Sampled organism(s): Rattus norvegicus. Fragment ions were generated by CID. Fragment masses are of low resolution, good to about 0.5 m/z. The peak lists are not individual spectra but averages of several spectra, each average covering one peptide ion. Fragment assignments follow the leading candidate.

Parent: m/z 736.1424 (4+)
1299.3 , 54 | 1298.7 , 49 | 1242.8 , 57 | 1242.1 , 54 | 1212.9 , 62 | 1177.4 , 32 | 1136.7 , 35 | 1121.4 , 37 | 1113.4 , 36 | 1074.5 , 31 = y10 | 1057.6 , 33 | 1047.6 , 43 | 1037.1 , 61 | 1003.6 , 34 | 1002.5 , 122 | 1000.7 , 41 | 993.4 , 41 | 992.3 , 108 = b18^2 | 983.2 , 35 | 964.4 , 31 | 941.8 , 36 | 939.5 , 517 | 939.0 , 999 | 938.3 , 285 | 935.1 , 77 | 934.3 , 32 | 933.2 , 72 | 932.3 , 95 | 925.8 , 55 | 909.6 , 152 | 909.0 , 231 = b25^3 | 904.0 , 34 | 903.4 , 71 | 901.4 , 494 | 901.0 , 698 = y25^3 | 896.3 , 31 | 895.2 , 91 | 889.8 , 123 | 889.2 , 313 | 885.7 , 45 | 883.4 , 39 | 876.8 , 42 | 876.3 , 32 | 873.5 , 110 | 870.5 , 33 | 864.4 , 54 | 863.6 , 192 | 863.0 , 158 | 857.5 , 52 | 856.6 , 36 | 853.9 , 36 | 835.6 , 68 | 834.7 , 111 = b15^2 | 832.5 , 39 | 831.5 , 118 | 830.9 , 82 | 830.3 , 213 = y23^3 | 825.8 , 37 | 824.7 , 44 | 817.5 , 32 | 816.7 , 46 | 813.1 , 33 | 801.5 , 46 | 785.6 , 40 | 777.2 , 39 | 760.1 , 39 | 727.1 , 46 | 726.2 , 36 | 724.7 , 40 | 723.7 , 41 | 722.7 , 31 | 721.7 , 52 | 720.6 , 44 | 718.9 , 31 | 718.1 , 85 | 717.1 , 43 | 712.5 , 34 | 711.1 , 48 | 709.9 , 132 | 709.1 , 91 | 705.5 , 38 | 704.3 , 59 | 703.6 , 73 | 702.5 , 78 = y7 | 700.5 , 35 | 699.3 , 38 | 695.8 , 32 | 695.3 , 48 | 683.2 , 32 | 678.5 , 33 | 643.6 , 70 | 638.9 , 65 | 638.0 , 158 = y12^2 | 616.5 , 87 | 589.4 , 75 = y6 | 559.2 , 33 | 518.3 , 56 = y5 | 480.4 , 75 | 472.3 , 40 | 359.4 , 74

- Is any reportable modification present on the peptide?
  No reportable modification.

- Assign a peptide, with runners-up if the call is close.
  KILVSLLQAGRDEEDTVDKELAGQDAK
Confidence in the match: high

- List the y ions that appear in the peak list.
  y5, y6, y7, y10, y12, y23 and y25.

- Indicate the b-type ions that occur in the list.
  b15, b18 and b25.

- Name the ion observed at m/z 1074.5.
  m/z: 1074.5 | Ion: y10 | Description: the last 10 residues (DKELAGQDAK), charge 1+